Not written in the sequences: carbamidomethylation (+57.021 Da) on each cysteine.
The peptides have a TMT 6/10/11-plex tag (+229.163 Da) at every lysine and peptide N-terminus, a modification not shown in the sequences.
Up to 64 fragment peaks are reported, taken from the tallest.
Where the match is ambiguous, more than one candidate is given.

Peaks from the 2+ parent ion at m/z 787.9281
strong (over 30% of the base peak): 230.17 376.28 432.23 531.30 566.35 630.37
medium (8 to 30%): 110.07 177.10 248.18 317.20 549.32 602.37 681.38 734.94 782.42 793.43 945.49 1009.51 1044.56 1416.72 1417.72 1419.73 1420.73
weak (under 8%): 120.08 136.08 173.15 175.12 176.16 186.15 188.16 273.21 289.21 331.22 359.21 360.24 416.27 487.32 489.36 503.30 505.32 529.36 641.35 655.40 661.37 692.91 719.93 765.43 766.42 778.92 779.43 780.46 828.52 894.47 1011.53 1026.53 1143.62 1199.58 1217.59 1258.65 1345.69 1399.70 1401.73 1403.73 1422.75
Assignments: 376.28 is y1+, 566.35 is y2+, 681.38 is y3+, 782.42 is y4+, 945.49 is y5+, 1044.56 is y6+, 1143.62 is y7+, 1258.65 is y8+, 317.20 is b1+, 432.23 is b2+, 531.30 is b3+, 630.37 is b4+, 793.43 is b5+, 1009.51 is b7+, 1199.58 is b8+, 549.32 is y2-NH3+, 289.21 is a1+, 503.30 is a3+, 602.37 is a4+, 765.43 is a5+, 778.92 is precursor-H2O++, 136.08 is imm. Y, 230.17 is intact tag, 779.43 is precursor-H2O++ 13C
Leading candidate: SDVVYTDW(kyn)K, strong
Elemental formula: C66[13C]8H113N13[15N]2O22; Cleavages seen: 8 of 8; Species: Homo sapiens

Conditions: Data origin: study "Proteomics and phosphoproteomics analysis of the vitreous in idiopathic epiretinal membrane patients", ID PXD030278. The specimen is from Homo sapiens. Recorded for this sample: material: vitreous humor. Digested with trypsin. Fragmentation was carried out by HCD, with Orbitrap Exploris 480 as the instrument.